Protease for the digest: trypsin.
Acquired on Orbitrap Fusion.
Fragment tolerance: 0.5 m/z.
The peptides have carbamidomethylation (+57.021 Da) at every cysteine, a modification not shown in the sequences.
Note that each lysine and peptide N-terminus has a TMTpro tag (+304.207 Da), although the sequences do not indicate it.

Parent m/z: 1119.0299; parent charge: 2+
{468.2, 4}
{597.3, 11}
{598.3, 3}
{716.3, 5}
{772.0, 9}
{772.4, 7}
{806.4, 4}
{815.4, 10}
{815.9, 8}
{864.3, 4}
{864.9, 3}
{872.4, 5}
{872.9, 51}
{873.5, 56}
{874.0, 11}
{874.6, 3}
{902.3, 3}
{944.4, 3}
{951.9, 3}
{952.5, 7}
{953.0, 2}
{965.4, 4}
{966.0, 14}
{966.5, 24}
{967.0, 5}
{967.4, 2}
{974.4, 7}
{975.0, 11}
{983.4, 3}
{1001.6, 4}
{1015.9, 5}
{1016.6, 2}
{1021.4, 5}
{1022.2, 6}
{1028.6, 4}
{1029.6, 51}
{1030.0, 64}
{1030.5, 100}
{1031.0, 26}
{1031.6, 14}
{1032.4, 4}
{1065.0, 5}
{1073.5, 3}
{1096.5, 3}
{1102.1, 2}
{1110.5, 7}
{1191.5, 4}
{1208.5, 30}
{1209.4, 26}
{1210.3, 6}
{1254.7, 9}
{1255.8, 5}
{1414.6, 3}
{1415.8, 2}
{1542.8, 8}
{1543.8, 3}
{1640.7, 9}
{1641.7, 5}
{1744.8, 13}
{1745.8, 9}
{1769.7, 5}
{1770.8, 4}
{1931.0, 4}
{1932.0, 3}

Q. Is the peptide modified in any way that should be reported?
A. No, none.

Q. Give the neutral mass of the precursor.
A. 2236.045 Da. Working: subtract the proton mass 1.00728 from the m/z, then multiply by 2.

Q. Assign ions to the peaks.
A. 983.4 -> y7, 1208.5 -> y9 +PQ, 1640.7 -> y10 +K, 1769.7 -> y11 +E, 468.2 -> b1 +Y, 597.3 -> b2 +E, 1029.6 -> b3 +K, 1254.7 -> b5 +PQ, 1414.6 -> b6 +C, 1542.8 -> b7 +Q, 772.0 -> b7^2, 815.4 -> b8^2 +S, 1744.8 -> b9 +D, 872.9 -> b9^2, 1931.0 -> b10 +W, 966.0 -> b10^2, 1030.5 -> b11^2 +Q, 1001.6 -> a3, 598.3 -> b2 13C, 1209.4 -> y9 13C, 1255.8 -> b5 13C, 1415.8 -> b6 13C, 1543.8 -> b7 13C, 1641.7 -> y10 13C, 1745.8 -> b9 13C, 1770.8 -> y11 13C, 1932.0 -> b10 13C

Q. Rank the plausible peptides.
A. YEKPQCQSDWQC
How sure: secure

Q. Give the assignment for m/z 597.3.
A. The peak at m/z 597.3 belongs to b2, i.e. the first 2 residues (YE), charge 1+.